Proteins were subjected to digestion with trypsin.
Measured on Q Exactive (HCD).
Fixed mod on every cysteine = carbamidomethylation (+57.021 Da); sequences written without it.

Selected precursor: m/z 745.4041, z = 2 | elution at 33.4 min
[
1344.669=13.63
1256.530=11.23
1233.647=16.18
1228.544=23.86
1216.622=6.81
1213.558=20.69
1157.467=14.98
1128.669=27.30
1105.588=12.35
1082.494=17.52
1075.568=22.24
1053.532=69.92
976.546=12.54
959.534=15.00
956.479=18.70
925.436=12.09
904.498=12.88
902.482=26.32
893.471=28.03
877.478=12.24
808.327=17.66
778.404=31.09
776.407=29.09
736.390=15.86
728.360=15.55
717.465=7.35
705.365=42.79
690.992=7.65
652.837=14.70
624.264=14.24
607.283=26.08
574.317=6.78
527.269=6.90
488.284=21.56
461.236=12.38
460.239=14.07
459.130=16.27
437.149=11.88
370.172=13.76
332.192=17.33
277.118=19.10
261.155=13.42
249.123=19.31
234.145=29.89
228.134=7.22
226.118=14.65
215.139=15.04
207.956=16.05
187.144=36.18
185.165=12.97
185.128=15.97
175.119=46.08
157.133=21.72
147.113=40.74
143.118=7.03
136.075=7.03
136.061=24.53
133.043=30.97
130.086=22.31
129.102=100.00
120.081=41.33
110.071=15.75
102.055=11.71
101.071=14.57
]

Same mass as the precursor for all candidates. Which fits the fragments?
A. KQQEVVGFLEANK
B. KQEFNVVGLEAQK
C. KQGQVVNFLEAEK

Which one? A, KQQEVVGFLEANK. The b and y ion matches total 10 for A, 3 for B and 3 for C.

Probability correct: 99%
Explained peaks: 147.113 is y_1 +K; 261.155 is y_2 +N; 332.192 is y_3 +A; 461.236 is y_4 +E; 574.317 is y_5 +L; 778.404 is y_7 +GF; 877.478 is y_8 +V; 976.546 is y_9 +V; 1105.588 is y_10 +E; 1233.647 is y_11 +Q; 129.102 is y_1-H2O; 130.086 is y_1-NH3; 1216.622 is y_11-NH3; 1344.669 is y_12-NH3; 101.071 is immonium Q; 102.055 is immonium E; 120.081 is immonium F